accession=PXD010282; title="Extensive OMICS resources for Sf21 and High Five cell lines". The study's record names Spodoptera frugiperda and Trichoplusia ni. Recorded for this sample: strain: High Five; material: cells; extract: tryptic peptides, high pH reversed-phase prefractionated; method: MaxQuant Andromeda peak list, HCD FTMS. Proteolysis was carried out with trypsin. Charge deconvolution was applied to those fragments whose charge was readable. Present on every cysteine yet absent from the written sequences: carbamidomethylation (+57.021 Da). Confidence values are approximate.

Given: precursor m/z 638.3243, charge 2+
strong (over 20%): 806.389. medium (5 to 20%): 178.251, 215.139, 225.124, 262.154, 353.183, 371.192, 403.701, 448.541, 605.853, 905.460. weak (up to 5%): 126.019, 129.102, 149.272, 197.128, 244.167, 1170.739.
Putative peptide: ELQVPTSGSTEK - 60%
Measured neutral mass: 1274.634 Da
Interpreted peaks: 129.10 y1-H2O, 197.13 internal VP, 215.14 a2, 225.12 b2-H2O, 353.18 b3-H2O, 371.19 b3, 403.70 y8²⁺, 806.39 y8, 905.46 y9